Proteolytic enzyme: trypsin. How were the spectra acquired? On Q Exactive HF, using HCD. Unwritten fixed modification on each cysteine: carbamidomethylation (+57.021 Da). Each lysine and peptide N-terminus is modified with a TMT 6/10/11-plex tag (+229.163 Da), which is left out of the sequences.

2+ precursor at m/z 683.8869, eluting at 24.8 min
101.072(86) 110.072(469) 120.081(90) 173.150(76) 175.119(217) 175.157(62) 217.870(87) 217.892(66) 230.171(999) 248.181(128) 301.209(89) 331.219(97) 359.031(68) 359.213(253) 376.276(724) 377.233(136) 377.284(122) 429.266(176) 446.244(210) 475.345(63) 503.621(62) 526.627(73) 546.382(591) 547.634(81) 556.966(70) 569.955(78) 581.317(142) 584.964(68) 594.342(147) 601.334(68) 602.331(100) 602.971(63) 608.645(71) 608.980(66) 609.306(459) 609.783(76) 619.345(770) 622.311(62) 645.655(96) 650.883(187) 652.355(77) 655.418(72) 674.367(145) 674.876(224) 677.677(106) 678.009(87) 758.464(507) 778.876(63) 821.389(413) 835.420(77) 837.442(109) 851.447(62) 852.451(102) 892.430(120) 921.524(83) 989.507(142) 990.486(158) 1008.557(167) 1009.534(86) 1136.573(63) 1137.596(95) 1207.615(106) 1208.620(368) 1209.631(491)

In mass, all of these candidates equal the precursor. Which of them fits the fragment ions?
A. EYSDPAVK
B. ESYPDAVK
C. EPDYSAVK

Answer: B
Match counts for b and y ions: 9 for A, 11 for B and 7 for C.

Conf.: almost certain, 99%
Ions assigned:
m/z 230.171: cleaved tag
m/z 331.219: a1+
m/z 359.213: b1+
m/z 376.276: y1+
m/z 446.244: b2+
m/z 475.345: y2+
m/z 546.382: y3+
m/z 581.317: a3+
m/z 609.306: b3+
m/z 674.876: prec-H2O++
m/z 758.464: y5+
m/z 821.389: b5+
m/z 892.430: b6+
m/z 921.524: y6+
m/z 1008.557: y7+